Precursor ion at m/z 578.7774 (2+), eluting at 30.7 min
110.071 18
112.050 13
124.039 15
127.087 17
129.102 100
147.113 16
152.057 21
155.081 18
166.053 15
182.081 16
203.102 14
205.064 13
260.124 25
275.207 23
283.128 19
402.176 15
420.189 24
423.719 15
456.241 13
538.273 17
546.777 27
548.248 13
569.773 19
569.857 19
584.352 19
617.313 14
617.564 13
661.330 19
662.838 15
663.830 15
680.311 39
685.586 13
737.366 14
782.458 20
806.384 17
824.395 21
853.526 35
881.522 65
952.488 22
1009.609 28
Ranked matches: {"GM(ox)KYIQHTY": "99%"}
Modifications: oxidation on M2; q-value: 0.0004; Protein match: Rho GDP-dissociation inhibitor 1 (ARHGDIA, P52565); Position in protein: 125-133; Species: Homo sapiens; Residues whose order the peaks leave open: G1-M2
Ion assignments: 546.777 (p-CH4SO^2), 420.189 (y3), 952.488 (y7), 824.395 (y6), 661.330 (y5), 283.128 (y2), 569.773 (p-H2O^2), 110.071 (Imm-H), 806.384 (y6-H2O), 182.081 (y1), 402.176 (y3-H2O), 737.366 (b6), 205.064 (b2), 548.248 (y4)

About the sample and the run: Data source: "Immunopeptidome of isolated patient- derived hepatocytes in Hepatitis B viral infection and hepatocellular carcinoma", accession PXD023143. Species sampled: Homo sapiens. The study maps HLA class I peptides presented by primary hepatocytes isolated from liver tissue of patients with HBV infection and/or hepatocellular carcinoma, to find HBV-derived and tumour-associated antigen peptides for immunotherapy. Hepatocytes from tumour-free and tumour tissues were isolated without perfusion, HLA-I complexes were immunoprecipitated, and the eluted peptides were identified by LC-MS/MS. Conditions of this sample: extract: HLA-I bound peptides (immunoprecipitation). The peptides under study were measured in the absence of a protease digestion step. Spectra from Orbitrap Fusion Lumos, fragmentation method HCD.